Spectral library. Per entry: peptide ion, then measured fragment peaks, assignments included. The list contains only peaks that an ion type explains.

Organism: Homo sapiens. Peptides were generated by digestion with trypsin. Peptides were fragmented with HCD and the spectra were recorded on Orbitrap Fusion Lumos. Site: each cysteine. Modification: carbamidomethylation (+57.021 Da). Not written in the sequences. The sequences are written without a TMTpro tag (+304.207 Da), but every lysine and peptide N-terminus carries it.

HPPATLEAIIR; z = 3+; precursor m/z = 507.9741
1) mz:442.274 h:999 ion:b1
2) mz:983.587 h:600 ion:y9
3) mz:414.279 h:426 ion:a1
4) mz:815.498 h:332 ion:y7
5) mz:540.824 h:327 ion:y10²⁺
6) mz:886.534 h:308 ion:y8
7) mz:601.366 h:221 ion:y5
8) mz:472.324 h:168 ion:y4
9) mz:714.450 h:165 ion:y6
10) mz:1080.639 h:143 ion:y10
11) mz:492.298 h:127 ion:y9²⁺
12) mz:175.119 h:123 ion:y1
13) mz:395.730 h:100 ion:b5-H2O²⁺
14) mz:270.167 h:94 ion:b2²⁺
15) mz:305.214 h:92 ion:cleaved tag
16) mz:221.640 h:89 ion:b1²⁺
17) mz:483.292 h:72 ion:y9-H2O²⁺
18) mz:354.212 h:69 ion:b4²⁺
19) mz:169.097 h:57 ion:internal PA
20) mz:141.102 h:55 ion:internal PA-CO
21) mz:110.071 h:48 ion:immonium H
22) mz:525.799 h:47 ion:b7²⁺
23) mz:266.150 h:47 ion:internal PPA
24) mz:561.317 h:42 ion:b8²⁺
25) mz:271.176 h:42 ion:y2-NH3
26) mz:270.145 h:40 ion:internal PAT
27) mz:965.576 h:38 ion:y9-H2O
28) mz:531.819 h:36 ion:y10-H2O²⁺
29) mz:404.735 h:34 ion:b5²⁺
30) mz:195.113 h:32 ion:internal PP
31) mz:401.287 h:32 ion:y3
32) mz:367.198 h:26 ion:internal PPAT
33) mz:252.134 h:26 ion:internal PAT-H2O
34) mz:583.357 h:24 ion:y5-H2O
35) mz:583.308 h:24 ion:internal PATLEA
36) mz:868.524 h:24 ion:y8-H2O
37) mz:167.118 h:22 ion:internal PP-CO
38) mz:288.203 h:22 ion:y2
39) mz:314.171 h:20 ion:internal LEA
40) mz:415.219 h:19 ion:internal ATLE
41) mz:609.324 h:19 ion:internal PPATLE
42) mz:461.278 h:18 ion:b6²⁺
43) mz:187.144 h:17 ion:internal TL-CO
44) mz:797.487 h:17 ion:y7-H2O
45) mz:539.326 h:15 ion:b2
46) mz:512.271 h:15 ion:internal PATLE
47) mz:480.282 h:13 ion:internal PPATL
48) mz:158.092 h:12 ion:y1-NH3
49) mz:1063.621 h:12 ion:y10-NH3
50) mz:383.228 h:12 ion:internal PATL
51) mz:1062.628 h:11 ion:y10-H2O
52) mz:215.139 h:11 ion:internal TL
53) mz:384.260 h:10 ion:y3-NH3
54) mz:452.272 h:10 ion:b6-H2O²⁺
Est. probability: 99%